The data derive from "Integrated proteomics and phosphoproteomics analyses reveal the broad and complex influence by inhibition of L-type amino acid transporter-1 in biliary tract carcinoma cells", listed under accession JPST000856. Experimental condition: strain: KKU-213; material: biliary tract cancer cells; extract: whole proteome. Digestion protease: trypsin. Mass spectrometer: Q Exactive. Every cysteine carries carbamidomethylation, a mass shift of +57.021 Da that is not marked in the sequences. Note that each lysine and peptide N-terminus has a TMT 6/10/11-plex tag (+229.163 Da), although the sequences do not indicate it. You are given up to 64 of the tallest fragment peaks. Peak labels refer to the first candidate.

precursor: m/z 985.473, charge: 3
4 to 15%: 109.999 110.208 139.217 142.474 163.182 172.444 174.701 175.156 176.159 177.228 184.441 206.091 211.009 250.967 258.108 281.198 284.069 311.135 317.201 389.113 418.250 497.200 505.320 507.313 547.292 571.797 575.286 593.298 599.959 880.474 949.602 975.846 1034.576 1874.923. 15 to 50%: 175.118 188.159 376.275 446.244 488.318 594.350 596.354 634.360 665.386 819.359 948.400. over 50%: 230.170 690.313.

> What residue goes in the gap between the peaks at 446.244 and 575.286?
The match is glutamate (E): gap 129.042, residue mass 129.043.

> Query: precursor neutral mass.
Computed: 2953.397 Da. Method: (m/z − 1.00728) × 3.

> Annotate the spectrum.
376.275: y1
505.320: y2
634.360: y3
596.354: y6++
317.201: b1
446.244: b2
575.286: b3
690.313: b4
819.359: b5
948.400: b6
418.250: a2
547.292: a3
230.170: intact tag

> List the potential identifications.
1. SEEN(deam)EEPMETDQNAKEEEK: 99%

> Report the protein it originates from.
Heat shock 70 kDa protein 4 (HSPA4, P34932), residues 503 to 521.